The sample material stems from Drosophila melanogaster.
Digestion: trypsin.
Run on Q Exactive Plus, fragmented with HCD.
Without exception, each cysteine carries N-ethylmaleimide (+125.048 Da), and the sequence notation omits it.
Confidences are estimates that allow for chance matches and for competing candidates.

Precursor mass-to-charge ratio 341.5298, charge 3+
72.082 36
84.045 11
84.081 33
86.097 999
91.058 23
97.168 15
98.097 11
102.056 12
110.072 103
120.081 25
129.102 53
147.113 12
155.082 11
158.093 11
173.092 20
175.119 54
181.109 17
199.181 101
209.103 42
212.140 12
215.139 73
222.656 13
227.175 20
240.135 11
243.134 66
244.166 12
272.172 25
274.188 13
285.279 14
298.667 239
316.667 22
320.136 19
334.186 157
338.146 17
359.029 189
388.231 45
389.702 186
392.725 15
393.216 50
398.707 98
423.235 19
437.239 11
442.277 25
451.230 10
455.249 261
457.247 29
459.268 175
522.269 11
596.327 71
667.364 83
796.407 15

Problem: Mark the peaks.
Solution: 175.119 y1 +R | 274.188 y2 +V | 388.231 y3 +N | 459.268 y4 +A | 596.327 y5 +H | 298.667 y5++ | 667.364 y6 +A | 334.186 y6++ | 796.407 y7 +E | 398.707 y7++ | 455.249 y8++ +L | 227.175 b2 +IL | 158.093 y1-NH3 | 389.702 y7-H2O++ | 199.181 a2 | 181.109 AH-CO internal | 209.103 AH internal | 215.139 LE-CO internal | 243.134 LE internal | 320.136 EAH-H2O internal | 338.146 EAH internal | 451.230 LEAH internal | 72.082 imm(V) | 84.045 imm(E-H2O) | 86.097 imm(L/I) | 102.056 imm(E) | 110.072 imm(H)

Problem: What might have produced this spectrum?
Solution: ILEAHANVR
Est. probability: 0.99

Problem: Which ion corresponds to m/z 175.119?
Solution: The peak at m/z 175.119 comes from y1, that is, the last residue (R), charge 1+.